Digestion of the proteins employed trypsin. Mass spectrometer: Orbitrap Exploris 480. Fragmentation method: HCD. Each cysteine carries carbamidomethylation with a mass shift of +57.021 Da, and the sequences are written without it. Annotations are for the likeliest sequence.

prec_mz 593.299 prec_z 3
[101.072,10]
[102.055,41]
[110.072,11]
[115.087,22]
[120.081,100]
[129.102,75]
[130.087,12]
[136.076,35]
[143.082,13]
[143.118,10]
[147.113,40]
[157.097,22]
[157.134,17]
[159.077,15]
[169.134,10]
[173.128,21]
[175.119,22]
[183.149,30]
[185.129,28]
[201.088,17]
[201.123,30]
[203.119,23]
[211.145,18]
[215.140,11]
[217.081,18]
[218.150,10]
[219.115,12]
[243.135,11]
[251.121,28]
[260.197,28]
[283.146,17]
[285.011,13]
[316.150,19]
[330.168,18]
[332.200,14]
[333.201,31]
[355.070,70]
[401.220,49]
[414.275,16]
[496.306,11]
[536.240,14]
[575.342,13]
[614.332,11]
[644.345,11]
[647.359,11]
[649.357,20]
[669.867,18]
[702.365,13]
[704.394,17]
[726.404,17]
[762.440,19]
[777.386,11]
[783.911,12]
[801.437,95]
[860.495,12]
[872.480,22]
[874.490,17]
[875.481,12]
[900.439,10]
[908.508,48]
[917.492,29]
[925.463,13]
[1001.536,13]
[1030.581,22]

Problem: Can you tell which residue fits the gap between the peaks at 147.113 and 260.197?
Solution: The distance between the peaks is 113.084, which fits the residue mass of leucine or isoleucine (L/I), 113.084.

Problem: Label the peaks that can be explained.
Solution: 147.113 y1+; 260.197 y2+; 704.394 y6+; 801.437 y7+; 401.220 y7++; 872.480 y8+; 201.123 b2+; 316.150 b3+; 777.386 b8+; 129.102 y1-H2O+; 130.087 y1-NH3+; 173.128 a2+; 330.168 internal-SLE; 102.055 Imm-E; 120.081 Imm-F

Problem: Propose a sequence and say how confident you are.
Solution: VTDVFGSAEAPDSLELK (confidence 0.99)